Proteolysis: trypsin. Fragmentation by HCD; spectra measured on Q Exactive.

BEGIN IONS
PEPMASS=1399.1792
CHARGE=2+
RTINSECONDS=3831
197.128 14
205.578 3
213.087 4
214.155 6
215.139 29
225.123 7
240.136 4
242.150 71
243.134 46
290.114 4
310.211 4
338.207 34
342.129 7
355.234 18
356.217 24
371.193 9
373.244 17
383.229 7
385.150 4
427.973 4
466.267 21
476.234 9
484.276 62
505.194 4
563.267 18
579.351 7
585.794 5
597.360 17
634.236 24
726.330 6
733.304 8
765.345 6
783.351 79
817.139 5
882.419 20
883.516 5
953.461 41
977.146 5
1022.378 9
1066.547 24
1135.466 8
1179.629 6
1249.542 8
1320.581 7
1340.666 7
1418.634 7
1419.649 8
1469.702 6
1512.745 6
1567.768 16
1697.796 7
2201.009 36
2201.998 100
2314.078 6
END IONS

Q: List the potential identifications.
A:
  EILQIPDEYEVEC[Carbamidomethyl]IIAVGYSAEEK (prob. 0.99)

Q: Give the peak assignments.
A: 476.234 [y4], 563.267 [y5], 726.330 [y6], 783.351 [y7], 882.419 [y8], 953.461 [y9], 1066.547 [y10], 1179.629 [y11], 1567.768 [y14], 2201.009 [y19], 2314.078 [y20], 243.134 [b2], 356.217 [b3], 484.276 [b4], 597.360 [b5], 765.345 [y7-18], 225.123 [b2-18], 338.207 [b3-18], 466.267 [b4-18], 579.351 [b5-18], 215.139 [a2], 213.087 [int. PD], 214.155 [int. LQ-28], 242.150 [int. LQ], 342.129 [int. PDE], 355.234 [int. ILQ], 505.194 [int. PDEY], 634.236 [int. PDEYE], 733.304 [int. PDEYEV]

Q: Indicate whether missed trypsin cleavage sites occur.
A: Zero.

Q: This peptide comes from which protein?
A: Nitroreductase (Cthe_0579, A3DCY6, Acetivibrio thermocellus), residues 132 to 155.

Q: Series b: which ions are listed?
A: b2, b3, b4 and b5.

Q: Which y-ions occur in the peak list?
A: y4, y5, y6, y7, y8, y9, y10, y11, y14, y19 and y20.